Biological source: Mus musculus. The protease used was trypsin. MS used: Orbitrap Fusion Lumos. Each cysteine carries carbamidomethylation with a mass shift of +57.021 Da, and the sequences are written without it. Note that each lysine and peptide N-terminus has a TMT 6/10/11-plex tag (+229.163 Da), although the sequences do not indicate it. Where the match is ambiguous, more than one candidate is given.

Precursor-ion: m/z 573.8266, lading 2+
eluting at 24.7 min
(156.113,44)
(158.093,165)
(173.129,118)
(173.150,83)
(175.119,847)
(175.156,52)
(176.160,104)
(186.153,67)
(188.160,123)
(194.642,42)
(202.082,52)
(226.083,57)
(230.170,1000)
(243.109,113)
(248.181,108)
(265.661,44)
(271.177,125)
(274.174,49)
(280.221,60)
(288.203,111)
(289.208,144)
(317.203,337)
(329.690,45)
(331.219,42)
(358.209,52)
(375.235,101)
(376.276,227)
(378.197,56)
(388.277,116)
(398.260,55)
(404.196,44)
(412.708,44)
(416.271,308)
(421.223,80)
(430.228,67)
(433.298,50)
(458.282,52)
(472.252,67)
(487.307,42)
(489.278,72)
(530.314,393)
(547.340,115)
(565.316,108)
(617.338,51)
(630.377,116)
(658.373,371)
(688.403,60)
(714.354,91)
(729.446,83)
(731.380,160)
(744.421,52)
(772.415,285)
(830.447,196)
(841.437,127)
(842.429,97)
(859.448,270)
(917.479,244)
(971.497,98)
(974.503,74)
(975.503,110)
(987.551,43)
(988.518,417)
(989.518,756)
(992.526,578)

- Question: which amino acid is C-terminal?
  That is arginine (R).

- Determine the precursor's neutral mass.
  M = (m/z − 1.00728) × 2 = 1145.639 Da.

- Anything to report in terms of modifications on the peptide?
  No, none.

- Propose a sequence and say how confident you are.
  {"SVNQNSIR": 0.99}

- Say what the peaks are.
  230.17 is whole tag, 175.12 is y1, 530.31 is b3, 658.37 is b4, 317.20 is b1, 416.27 is b2, 772.42 is b5, 859.45 is b6, 830.45 is y7, 158.09 is y1-NH3, 731.38 is y6, 289.21 is a1, 841.44 is b6-H2O, 271.18 is y2-NH3, 630.38 is a4, 388.28 is a2, 243.11 is NQ internal, 288.20 is y2, 565.32 is precursor-NH3^2+, 375.24 is y3, 842.43 is b6-NH3, 714.35 is y6-NH3, 489.28 is y4, 472.25 is y4-NH3, 398.26 is b2-H2O, 202.08 is NS internal, 744.42 is a5, 358.21 is y3-NH3, 617.34 is y5

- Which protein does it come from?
  Ataxin-10 (Atxn10, P28658), residues 96 to 103.

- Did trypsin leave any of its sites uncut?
  The peptide contains none.